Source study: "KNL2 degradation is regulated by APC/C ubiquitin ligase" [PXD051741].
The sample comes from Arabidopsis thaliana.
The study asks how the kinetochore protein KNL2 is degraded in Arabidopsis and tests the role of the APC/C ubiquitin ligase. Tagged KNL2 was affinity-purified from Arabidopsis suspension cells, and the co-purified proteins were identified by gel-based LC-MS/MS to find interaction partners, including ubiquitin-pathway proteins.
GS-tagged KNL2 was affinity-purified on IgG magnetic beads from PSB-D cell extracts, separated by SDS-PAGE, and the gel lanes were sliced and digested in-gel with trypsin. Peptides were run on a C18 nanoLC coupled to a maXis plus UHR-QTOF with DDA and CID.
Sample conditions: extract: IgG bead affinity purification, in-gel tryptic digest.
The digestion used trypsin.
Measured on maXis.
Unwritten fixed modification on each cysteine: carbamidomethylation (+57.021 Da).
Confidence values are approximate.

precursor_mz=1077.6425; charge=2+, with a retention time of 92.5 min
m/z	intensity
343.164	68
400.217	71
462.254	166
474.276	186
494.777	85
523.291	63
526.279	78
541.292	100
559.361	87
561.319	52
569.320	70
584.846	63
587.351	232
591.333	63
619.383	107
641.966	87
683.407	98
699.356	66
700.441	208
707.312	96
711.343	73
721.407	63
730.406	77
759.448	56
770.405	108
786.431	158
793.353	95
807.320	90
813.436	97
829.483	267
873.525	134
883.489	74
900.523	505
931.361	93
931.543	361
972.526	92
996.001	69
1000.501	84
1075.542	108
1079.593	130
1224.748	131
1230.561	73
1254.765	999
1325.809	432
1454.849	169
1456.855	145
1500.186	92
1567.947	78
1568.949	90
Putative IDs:
1. LFVNLLEAPLIGSLIVDSLK: high, 90%
Mods: none
Formula: C102H172N22O28
Calculated monoisotopic mass: 2153.2711 Da
Precursor mass error: -0.3 ppm
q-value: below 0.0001
Order not shown by the fragments: L1-N4, P9-I11, G12-I15, D17-K20
Fragment assignments: 462.254 -> y4, 561.319 -> y5, 931.543 -> y9, 1254.765 -> y12, 1325.809 -> y13, 1454.849 -> y14, 1567.947 -> y15, 474.276 -> b4, 587.351 -> b5, 700.441 -> b6, 829.483 -> b7, 900.523 -> b8, 619.383 -> y12-NH3^2, 683.407 -> b6-NH3, 883.489 -> b8-NH3, 559.361 -> a5, 1568.949 -> y15 M+1